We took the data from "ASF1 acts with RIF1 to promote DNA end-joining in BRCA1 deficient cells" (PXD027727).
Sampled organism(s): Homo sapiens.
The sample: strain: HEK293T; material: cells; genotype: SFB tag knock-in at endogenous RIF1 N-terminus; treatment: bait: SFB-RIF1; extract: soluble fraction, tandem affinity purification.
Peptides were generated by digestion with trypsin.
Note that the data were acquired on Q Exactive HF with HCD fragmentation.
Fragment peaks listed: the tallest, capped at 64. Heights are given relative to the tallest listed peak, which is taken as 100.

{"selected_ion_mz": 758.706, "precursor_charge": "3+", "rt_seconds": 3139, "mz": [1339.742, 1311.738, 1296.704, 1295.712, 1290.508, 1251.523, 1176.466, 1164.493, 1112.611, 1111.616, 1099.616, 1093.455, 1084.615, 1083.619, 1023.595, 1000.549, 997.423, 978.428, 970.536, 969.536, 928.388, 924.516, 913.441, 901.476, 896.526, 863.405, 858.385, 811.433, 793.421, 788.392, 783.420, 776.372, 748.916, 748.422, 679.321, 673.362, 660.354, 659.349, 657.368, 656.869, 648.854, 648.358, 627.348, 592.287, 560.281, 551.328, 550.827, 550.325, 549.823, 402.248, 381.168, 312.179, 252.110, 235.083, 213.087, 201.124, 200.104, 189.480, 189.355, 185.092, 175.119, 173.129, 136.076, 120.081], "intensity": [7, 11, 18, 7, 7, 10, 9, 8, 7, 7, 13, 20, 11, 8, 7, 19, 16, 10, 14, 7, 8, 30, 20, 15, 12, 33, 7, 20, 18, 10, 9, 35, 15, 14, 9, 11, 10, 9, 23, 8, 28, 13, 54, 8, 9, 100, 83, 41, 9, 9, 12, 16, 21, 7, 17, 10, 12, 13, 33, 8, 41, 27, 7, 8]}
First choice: LRELDPSLVSAN(+0.98)DSPSGMQTR (confident)
Mods: deamidation on N12; Organism: Homo sapiens; Measured neutral mass: 2273.096 Da; Residues whose order the peaks leave open: L1-D5, P6-S7, G17-T20
Matched peaks: 175.119 y1 | 592.287 y5 | 627.348 b5 | 679.321 y6 | 776.372 y7 | 793.421 b7-H2O | 811.433 b7 | 863.405 y8 | 896.526 a8 | 924.516 b8 | 978.428 y9 | 1023.595 b9 | 1093.455 y10 | 1164.493 y11 | 1251.523 y12